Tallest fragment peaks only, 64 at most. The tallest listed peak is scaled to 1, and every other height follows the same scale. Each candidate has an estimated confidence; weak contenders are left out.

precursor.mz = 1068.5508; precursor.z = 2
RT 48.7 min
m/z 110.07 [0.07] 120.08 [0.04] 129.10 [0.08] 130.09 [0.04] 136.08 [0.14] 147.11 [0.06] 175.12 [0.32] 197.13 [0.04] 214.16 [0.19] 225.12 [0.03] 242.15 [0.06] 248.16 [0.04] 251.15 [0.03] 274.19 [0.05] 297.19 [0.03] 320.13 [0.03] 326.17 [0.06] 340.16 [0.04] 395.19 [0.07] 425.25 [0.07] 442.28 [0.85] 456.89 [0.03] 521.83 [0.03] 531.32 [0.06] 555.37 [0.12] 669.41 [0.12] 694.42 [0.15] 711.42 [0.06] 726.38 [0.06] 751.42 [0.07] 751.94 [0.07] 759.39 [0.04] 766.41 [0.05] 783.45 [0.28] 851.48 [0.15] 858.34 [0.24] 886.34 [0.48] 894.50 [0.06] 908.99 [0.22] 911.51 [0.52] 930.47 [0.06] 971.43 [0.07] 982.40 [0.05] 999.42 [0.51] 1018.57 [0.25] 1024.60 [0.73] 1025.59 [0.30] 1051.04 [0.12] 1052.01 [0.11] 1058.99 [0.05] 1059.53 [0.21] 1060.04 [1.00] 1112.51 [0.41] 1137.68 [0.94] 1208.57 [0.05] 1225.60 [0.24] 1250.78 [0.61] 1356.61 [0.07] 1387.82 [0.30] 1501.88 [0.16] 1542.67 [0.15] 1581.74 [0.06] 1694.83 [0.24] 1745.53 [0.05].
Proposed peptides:
1. GFDDEANHLLLQNNLPAVR (prob. 99%)
Chemical formula: C93H146N28O30
Mass error: +5.2 ppm
Share of listed intensity explained: 79%
Bond coverage: 14 of 18
Source protein: T-complex protein 1 subunit epsilon (CCT5, P48643)
Residues the ladder does not order: G1-D3, E5-A6, P16-A17
Ions assigned:
m/z 110.07 [0.07](immonium H) 120.08 [0.04](immonium F) 129.10 [0.08](?) 130.09 [0.04](?) 136.08 [0.14](?) 147.11 [0.06](?) 175.12 [0.32](y1) 197.13 [0.04](?) 214.16 [0.19](internal LQ-CO) 225.12 [0.03](?) 242.15 [0.06](internal LQ) 248.16 [0.04](?) 251.15 [0.03](internal HL) 274.19 [0.05](y2) 297.19 [0.03](?) 320.13 [0.03](b3) 326.17 [0.06](?) 340.16 [0.04](?) 395.19 [0.07](?) 425.25 [0.07](y4-NH3) 442.28 [0.85](y4) 456.89 [0.03](?) 521.83 [0.03](?) 531.32 [0.06](?) 555.37 [0.12](y5) 669.41 [0.12](y6) 694.42 [0.15](y12++) 711.42 [0.06](?) 726.38 [0.06](?) 751.42 [0.07](?) 751.94 [0.07](?) 759.39 [0.04](?) 766.41 [0.05](?) 783.45 [0.28](y7) 851.48 [0.15](y15++) 858.34 [0.24](a8) 886.34 [0.48](b8) 894.50 [0.06](y8-NH3) 908.99 [0.22](y16++) 911.51 [0.52](y8) 930.47 [0.06](?) 971.43 [0.07](a9) 982.40 [0.05](b9-NH3) 999.42 [0.51](b9) 1018.57 [0.25](?) 1024.60 [0.73](y9) 1025.59 [0.30](?) 1051.04 [0.12](?) 1052.01 [0.11](?) 1058.99 [0.05](?) 1059.53 [0.21](?) 1060.04 [1.00](precursor-NH3++) 1112.51 [0.41](b10) 1137.68 [0.94](y10) 1208.57 [0.05](b11-NH3) 1225.60 [0.24](b11) 1250.78 [0.61](y11) 1356.61 [0.07](?) 1387.82 [0.30](y12) 1501.88 [0.16](y13) 1542.67 [0.15](?) 1581.74 [0.06](b14) 1694.83 [0.24](b15) 1745.53 [0.05](?).

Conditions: The sample was taken from Homo sapiens. For these spectra the fragmentation method was HCD.